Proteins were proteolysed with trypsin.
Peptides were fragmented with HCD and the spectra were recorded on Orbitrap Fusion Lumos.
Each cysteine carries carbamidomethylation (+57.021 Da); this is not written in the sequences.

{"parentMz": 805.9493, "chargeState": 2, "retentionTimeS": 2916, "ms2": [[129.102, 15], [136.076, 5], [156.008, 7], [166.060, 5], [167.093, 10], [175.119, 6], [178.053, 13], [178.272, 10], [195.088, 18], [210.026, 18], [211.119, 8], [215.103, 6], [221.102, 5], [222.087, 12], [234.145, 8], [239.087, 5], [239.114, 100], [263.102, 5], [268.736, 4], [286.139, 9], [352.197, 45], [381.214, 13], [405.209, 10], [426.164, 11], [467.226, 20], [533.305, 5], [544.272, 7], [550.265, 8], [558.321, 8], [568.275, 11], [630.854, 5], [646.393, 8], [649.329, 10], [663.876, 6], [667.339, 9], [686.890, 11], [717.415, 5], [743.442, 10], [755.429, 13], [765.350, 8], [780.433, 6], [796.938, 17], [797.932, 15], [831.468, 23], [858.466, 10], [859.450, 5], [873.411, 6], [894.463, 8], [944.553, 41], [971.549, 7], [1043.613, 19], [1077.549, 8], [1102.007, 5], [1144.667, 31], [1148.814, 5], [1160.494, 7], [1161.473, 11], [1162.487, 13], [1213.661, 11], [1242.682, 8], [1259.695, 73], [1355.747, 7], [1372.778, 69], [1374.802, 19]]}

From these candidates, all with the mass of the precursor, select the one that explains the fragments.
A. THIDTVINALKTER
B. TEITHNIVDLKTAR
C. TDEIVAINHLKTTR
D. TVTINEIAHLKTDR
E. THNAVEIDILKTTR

Option A. Matched b and y ions stand at 20 for A, 3 for B, 2 for C, 2 for D and 5 for E.

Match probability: 0.99
Peak labels: 239.114: b2+ | 1259.695: y11+ | 1372.778: y12+ | 352.197: b3+ | 944.553: y8+ | 1144.667: y10+ | 831.468: y7+ | 467.226: b4+ | 1043.613: y9+ | 796.938: parent-H2O++ | 755.429: y13++ | 686.890: y12++ | 568.275: b5+ | 405.209: y3+ | 649.329: b6-H2O+ | 667.339: b6+ | 1242.682: y11-NH3+ | 211.119: a2+ | 550.265: b5-H2O+ | 646.393: y5+ | 894.463: b8+ | 1355.747: y12-NH3+ | 175.119: y1+ | 780.433: b7+ | 533.305: y4+ | 221.102: b2-H2O+ | 717.415: y6+